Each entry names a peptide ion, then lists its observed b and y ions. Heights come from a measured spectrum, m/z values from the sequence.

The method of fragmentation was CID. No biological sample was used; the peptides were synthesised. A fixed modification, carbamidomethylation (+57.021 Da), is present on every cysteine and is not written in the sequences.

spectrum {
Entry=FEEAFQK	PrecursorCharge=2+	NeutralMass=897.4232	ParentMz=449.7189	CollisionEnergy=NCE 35
m/z  abundance  assignment
147.113  4  y1
275.171  3  y2
277.118  50  b2
406.161  8  b3
422.240  62  y3
477.198  4  b4
493.277  16  y4
622.320  100  y5
624.266  3  b5
751.362  13  y6
752.325  10  b6
}

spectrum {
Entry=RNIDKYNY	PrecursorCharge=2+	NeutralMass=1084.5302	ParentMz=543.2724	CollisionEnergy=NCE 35
m/z  abundance  assignment
182.081  11  y1
250.135  4  b4++
271.151  5  b2
294.145  1  y4++
296.124  23  y2
314.182  1  b5++
384.235  23  b3
395.714  24  b6++
408.200  2  y6++
452.735  45  b7++
459.187  10  y3
465.222  9  y7++
499.262  100  b4
587.282  24  y4
627.357  54  b5
702.309  4  y5
790.421  52  b6
815.393  2  y6
904.464  5  b7
929.436  3  y7
}

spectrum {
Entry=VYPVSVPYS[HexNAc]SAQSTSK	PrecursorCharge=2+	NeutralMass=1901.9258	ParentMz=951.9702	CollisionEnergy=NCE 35
m/z  abundance  assignment
360.192  4  b3
422.225  2  y4
459.260  6  b4
546.292  5  b5
550.283  1  y5
621.320  1  y6
645.361  83  b6
708.352  4  y7
820.904  44  y14++
902.436  1  y15++
905.477  2  b8
998.464  1  y8
1258.580  100  y10
1357.648  5  y11
1444.680  6  y12
1640.801  1  y14
}

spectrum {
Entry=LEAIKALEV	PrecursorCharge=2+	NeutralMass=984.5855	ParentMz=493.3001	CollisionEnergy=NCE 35
m/z  abundance  assignment
243.134  50  b2
247.129  8  y2
314.171  17  b3
360.213  11  y3
370.239  4  b7++
372.237  3  y7++
427.255  22  b4
431.250  5  y4
434.761  46  b8++
436.758  9  y8++
555.350  7  b5
559.345  22  y5
626.387  7  b6
672.429  17  y6
739.471  21  b7
743.466  100  y7
868.514  38  b8
872.509  5  y8
}

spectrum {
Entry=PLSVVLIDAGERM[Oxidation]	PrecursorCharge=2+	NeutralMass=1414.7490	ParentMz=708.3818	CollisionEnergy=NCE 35
m/z  abundance  assignment
211.144  4  b2
298.176  10  b3
397.245  19  b4
451.197  2  y3
496.313  31  b5
508.218  2  y4
510.263  3  y9++
559.797  1  y10++
579.255  66  y5
603.313  2  y11++
609.397  58  b6
625.859  3  b12++
659.855  2  y12++
694.282  75  y6
722.481  17  b7
807.367  89  y7
837.508  43  b8
920.451  100  y8
1019.519  54  y9
1118.587  12  y10
1205.620  36  y11
1318.703  1  y12
}

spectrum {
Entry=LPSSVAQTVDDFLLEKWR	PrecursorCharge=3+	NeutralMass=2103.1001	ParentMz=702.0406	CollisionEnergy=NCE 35
m/z  abundance  assignment
211.144  1  b2
361.198  1  y2
422.756  1  y6++
484.277  4  b5
489.293  7  y3
496.290  10  y7++
553.803  6  y8++
555.314  3  b6
618.336  7  y4
660.851  3  y10++
683.372  10  b7
711.375  7  y11++
731.420  7  y5
775.404  13  y12++
810.923  79  y13++
844.504  4  y6
860.457  10  y14++
903.973  16  y15++
947.489  100  y16++
991.572  3  y7
996.015  22  y17++
1106.599  3  y8
1113.542  3  b11
1260.611  1  b12
}